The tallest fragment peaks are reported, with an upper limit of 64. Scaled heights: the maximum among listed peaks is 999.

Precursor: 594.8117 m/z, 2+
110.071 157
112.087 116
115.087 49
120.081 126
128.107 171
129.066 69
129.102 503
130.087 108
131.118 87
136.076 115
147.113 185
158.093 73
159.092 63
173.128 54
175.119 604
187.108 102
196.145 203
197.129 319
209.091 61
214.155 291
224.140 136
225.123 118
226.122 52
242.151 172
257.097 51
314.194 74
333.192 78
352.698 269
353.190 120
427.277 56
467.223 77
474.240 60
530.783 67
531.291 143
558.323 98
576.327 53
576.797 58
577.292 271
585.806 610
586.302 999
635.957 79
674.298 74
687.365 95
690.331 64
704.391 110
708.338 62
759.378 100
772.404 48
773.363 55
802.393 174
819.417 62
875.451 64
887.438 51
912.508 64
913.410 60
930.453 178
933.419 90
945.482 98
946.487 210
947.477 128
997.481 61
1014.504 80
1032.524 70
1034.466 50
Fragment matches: 112.087 immonium R-NH3 | 158.093 y1-NH3 | 175.119 y1 | 214.155 a2 | 224.140 b2-H2O | 225.123 b2-NH3 | 242.151 b2 | 314.194 y2-NH3 | 352.698 y5++ | 427.277 y3-NH3 | 467.223 b4-H2O | 474.240 y7++ | 530.783 y8++ | 558.323 y4-NH3 | 585.806 prec-H2O++ | 586.302 prec-NH3++ | 687.365 y5-NH3 | 704.391 y5 | 802.393 y6-NH3 | 819.417 y6 | 930.453 y7-NH3 | 947.477 y7 | 997.481 b8-NH3 | 1014.504 b8
Rank 1: QLQDEMLRR
How sure: 0.99
Modifications: none | Formula: C48H85N17O16S | Matched intensity: 51% | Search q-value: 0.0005 | Neutral mass: 1187.609 Da | Order taken from the database: E5-R8

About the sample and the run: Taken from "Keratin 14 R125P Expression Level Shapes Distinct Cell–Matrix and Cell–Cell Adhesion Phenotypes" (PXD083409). Species of origin: Homo sapiens. Cells grown 72 h, crosslinked with DTBP, lysed in RIPA, cell bodies washed off, adhesion complexes scraped, acetone-precipitated, in-gel trypsin digested; nanoLC-MS/MS (UltiMate 3000, Q Exactive HF, 60 min gradient), Mascot/Scaffold spectral counting. Sample conditions: material: integrin adhesion complexes from keratinocytes; time: 72 h culture; extract: DTBP-crosslinked integrin adhesion complex isolation, in-gel trypsin digestion. Proteolytic enzyme: trypsin. Instrument: Q Exactive HF.